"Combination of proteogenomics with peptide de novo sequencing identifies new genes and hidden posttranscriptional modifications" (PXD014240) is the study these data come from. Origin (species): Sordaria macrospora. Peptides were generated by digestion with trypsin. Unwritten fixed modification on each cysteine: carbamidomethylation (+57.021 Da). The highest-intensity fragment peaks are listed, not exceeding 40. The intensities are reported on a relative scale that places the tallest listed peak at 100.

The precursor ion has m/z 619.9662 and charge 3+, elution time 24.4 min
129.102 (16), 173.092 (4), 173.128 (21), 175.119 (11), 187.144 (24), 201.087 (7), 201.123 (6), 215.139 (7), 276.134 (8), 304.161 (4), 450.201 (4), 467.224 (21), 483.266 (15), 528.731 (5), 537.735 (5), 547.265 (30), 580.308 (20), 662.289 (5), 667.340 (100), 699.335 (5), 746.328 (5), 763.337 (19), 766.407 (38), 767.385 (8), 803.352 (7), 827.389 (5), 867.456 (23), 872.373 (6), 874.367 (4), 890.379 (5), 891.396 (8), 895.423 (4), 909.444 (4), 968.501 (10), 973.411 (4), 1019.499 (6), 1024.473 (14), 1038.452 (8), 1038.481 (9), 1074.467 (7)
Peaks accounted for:
175.12: y(1)
304.16: y(2)
467.22: y(3)
580.31: y(4)
667.34: y(5)
766.41: y(6)
867.46: y(7)
968.50: y(8)
746.33: b(7)
803.35: b(8)
890.38: b(9)
450.20: y(3)-NH3
872.37: b(9)-H2O
1074.47: b(11)-H2O
537.74: b(11)-H2O^2
173.13: int TV-CO
201.12: int TV
Top candidate: SSKVDNDGSTTVSLYER
Est. probability: 99%
Bonds covered: 10 of 16 | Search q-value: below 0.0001 | Precursor neutral mass: 1856.877 Da | Order not fixed by the main ion series: S1-D7